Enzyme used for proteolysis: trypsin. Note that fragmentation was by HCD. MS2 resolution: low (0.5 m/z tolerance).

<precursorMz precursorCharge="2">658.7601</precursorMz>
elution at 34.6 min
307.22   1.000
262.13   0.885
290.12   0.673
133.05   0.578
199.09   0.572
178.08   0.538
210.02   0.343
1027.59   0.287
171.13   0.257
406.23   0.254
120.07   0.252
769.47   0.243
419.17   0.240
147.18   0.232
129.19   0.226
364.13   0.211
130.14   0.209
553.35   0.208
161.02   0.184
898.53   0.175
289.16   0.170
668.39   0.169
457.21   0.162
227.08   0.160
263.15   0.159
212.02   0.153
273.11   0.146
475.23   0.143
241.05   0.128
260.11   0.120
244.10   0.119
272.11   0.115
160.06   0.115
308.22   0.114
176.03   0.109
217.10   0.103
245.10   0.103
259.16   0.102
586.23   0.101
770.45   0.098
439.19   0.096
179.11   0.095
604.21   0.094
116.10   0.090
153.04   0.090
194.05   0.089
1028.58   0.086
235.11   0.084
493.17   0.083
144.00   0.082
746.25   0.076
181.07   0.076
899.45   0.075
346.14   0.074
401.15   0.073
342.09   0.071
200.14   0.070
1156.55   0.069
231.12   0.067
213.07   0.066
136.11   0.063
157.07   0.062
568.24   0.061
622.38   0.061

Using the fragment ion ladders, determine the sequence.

With a charge of 2+, the precursor at m/z 658.7601 amounts to 1315.506 Da as a neutral molecule.

Start at 19.018 (water plus a proton) and follow the y series from the C-terminus:
y1 147.18: +128.16 = K/Q
y2 307.22: +160.04 = C(+57.02)
y3 406.23: +99.01 = V
y4 553.35: +147.12 = F
y5 668.39: +115.04 = D
y6 769.47: +101.08 = T
y7 898.53: +129.06 = E
y8 1027.59: +129.06 = E
y9 1156.55: +128.96 = E
Gap between the last y ion and the whole peptide (MH+): 159.96 = C(+57.02)

Series: b; read from: N-terminus; start: a proton (1.007):
b2 290.12: +289.11 = a gap that fits C(+57.02) + E (order open)
b3 419.17: +129.05 = E

Sequence matched: C(+57.02)EEETDFVC(+57.02)K (theoretical mass 1315.506 Da). The ladders do not distinguish K from Q.

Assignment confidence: 99%
Matched peaks: {"147.18": "y1 +K", "307.22": "y2 +C(+57.02)", "406.23": "y3 +V", "553.35": "y4 +F", "668.39": "y5 +D", "769.47": "y6 +T", "898.53": "y7 +E", "1027.59": "y8 +E", "1156.55": "y9 +E", "290.12": "b2 +C(+57.02)E", "419.17": "b3 +E", "129.19": "y1-H2O", "289.16": "y2-H2O", "272.11": "b2-H2O", "401.15": "b3-H2O", "746.25": "b6-H2O", "133.05": "a1", "262.13": "a2", "120.07": "imm F", "770.45": "y6 iso1", "899.45": "y7 iso1", "1028.58": "y8 iso1"}